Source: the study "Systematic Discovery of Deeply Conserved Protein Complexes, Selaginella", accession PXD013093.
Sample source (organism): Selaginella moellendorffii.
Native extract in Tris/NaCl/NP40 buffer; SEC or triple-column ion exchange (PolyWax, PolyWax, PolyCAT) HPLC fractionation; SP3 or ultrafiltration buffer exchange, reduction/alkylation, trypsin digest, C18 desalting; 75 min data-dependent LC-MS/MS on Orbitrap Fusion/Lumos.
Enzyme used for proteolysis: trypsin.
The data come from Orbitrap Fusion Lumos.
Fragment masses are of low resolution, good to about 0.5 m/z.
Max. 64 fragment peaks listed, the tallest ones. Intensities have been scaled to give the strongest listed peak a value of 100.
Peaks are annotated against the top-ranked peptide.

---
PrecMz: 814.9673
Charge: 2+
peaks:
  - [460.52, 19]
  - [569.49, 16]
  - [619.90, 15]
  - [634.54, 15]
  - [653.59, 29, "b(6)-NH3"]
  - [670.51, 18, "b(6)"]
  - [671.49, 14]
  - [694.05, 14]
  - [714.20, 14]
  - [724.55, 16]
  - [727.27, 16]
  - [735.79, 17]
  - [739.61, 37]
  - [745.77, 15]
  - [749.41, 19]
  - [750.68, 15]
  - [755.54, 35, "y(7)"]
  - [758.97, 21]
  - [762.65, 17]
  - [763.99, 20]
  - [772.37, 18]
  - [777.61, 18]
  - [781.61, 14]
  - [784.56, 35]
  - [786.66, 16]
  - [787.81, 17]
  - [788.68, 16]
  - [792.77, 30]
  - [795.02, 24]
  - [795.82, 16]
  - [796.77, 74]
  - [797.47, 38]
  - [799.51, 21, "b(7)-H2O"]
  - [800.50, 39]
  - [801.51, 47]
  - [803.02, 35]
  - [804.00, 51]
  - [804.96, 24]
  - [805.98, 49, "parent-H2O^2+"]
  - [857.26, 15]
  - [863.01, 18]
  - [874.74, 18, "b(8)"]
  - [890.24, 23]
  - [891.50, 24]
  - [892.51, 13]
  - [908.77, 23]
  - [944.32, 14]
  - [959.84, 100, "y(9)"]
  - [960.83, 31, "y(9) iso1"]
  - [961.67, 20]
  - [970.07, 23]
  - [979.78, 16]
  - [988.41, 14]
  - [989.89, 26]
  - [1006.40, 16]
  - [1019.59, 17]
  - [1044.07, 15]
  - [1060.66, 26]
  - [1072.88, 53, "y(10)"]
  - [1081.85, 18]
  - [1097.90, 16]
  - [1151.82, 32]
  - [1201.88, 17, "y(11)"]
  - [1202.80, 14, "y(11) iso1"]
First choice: IANEEIFGPVLSVLK [90%]
PTMs: none; Chemical formula: C76H125N17O22; Calculated monoisotopic mass: 1627.9185 Da; Explained intensity: 25%; Cleavages seen: 4 of 14; Neutral mass: 1627.920 Da; Stretches of unproven order: I1-E4, F7-G8, P9-K15